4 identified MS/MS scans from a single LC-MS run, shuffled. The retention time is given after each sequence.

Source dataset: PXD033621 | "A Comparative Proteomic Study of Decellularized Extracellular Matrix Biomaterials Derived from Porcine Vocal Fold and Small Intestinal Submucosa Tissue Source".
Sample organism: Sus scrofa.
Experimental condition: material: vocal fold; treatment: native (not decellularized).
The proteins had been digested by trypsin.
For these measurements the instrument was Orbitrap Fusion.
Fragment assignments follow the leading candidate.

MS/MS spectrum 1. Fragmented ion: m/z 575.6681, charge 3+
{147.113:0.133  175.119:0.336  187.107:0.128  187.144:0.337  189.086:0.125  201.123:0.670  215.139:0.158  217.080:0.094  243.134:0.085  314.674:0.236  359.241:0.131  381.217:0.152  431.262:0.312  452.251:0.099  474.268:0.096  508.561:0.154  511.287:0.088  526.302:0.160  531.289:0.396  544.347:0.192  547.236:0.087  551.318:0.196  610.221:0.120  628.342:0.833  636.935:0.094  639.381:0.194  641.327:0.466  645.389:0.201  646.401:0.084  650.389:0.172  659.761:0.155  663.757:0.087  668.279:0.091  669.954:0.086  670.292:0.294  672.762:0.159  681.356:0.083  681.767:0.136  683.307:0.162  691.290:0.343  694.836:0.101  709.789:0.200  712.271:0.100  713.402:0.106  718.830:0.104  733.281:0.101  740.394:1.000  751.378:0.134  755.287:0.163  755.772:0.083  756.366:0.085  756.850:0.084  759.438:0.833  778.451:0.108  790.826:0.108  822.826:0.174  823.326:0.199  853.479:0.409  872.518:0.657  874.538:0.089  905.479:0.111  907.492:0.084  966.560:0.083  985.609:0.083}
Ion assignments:
147.113 y1
187.107 a2
431.262 y4
511.287 internal PSNVL
544.347 y5
641.327 b6
645.389 y6
740.394 b7
759.438 y7
853.479 b8
872.518 y8
966.560 b9
985.609 y9
Proposed peptide: DVKPSNVLINTLGQVK [very strong]
Probable co-eluting peptide: ETAETDTAEQVVASFK (3+, m/z 575.94): y4 452.251, y5 551.318, y6 650.389, y7 778.451, y8 907.492
Recorded at 80.3 min

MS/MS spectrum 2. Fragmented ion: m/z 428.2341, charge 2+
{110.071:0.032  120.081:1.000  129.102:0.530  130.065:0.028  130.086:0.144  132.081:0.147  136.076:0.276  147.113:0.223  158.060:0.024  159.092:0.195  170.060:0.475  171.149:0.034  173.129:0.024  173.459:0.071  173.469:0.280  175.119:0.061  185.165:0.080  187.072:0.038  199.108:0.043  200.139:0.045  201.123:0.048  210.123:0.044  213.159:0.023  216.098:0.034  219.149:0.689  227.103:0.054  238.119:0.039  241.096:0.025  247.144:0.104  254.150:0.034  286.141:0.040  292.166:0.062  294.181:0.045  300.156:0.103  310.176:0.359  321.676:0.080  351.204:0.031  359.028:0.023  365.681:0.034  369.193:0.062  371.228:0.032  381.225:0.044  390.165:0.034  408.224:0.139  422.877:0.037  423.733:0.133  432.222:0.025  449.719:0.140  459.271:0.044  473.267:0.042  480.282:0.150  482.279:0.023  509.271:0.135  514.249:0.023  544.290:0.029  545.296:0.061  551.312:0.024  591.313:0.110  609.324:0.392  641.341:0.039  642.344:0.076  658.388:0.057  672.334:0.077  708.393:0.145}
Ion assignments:
120.081 F immonium
129.102 y1-H2O
130.086 y1-NH3
136.076 Y immonium
147.113 y1
187.072 internal EG
219.149 a2
247.144 b2
286.141 internal VEG
292.166 y2-H2O
300.156 internal EGI
310.176 y2
480.282 y4
591.313 y5-H2O
609.324 y5
708.393 y6
Proposed peptide: FVEGIYK [very strong]
Recorded at 38.8 min

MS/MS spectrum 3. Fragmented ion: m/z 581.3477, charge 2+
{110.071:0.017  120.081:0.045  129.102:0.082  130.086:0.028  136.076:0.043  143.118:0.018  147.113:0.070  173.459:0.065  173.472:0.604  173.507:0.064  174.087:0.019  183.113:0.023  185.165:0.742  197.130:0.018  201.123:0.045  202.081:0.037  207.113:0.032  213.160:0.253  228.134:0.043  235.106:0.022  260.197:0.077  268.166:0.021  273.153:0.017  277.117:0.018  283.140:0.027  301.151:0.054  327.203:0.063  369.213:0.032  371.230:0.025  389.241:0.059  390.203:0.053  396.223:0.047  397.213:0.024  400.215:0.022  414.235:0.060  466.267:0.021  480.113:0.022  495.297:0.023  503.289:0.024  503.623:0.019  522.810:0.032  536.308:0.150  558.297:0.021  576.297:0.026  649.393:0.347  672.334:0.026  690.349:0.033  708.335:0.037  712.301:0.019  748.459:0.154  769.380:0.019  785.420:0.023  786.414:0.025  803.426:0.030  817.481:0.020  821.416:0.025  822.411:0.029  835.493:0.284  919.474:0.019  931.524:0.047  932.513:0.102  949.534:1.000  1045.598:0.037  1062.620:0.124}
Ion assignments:
120.081 F immonium
129.102 y1-H2O
130.086 y1-NH3
147.113 y1
174.087 internal NS-CO
185.165 a2
202.081 internal NS
213.160 b2
228.134 internal LN
260.197 y2
277.117 internal FE
283.140 internal NSV-H2O
301.151 internal NSV
327.203 b3
371.230 y3-H2O
389.241 y3
390.203 internal LFE
396.223 b4-H2O
397.213 b4-NH3
414.235 b4
466.267 y8-H2O²⁺
495.297 b5-H2O
503.289 internal LFEL
522.810 y9-H2O²⁺
536.308 y4
649.393 y5
748.459 y6
817.481 y7-H2O
835.493 y7
931.524 y8-H2O
932.513 y8-NH3
949.534 y8
1045.598 y9-NH3
1062.620 y9
Proposed peptide: VLNSVLFELK [very strong]
Recorded at 90.5 min

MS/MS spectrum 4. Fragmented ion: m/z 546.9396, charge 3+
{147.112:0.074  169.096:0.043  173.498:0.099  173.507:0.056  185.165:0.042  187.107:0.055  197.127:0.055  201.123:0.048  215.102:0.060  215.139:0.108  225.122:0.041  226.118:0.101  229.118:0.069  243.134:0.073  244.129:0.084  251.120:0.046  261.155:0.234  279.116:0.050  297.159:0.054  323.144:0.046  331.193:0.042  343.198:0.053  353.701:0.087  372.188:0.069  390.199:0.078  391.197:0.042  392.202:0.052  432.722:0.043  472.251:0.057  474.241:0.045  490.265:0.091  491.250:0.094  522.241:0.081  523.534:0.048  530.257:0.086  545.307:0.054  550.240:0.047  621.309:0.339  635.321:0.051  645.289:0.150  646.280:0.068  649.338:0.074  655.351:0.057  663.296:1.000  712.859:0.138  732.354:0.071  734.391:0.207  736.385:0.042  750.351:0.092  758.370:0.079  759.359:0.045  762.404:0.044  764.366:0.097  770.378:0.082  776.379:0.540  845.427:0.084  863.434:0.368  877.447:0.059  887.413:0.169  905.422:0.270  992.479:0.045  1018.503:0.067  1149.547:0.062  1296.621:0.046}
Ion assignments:
147.112 y1
187.107 a2
201.123 internal LD-CO
215.102 b2
215.139 internal IE-CO
225.122 internal IE-H2O
229.118 internal LD
243.134 internal IE
244.129 y2-NH3
251.120 internal FM-CO
261.155 y2
279.116 internal FM
323.144 y6-H2O²⁺
343.198 b3
372.188 y3-H2O
390.199 y3
391.197 internal DKF
392.202 internal FMI
472.251 b4-H2O
490.265 b4
491.250 y4
522.241 internal DKFM
530.257 y5-H2O
621.309 b5
645.289 y6-H2O
663.296 y6
712.859 y12²⁺
734.391 b6
758.370 y7-H2O
759.359 y7-NH3
770.378 y13²⁺
776.379 y7
845.427 b7-H2O
863.434 b7
887.413 y8-H2O
905.422 y8
1018.503 y9
1149.547 y10
1296.621 y11
Proposed peptide: VDKFMIELDGTENK [very strong]
Recorded at 62.5 min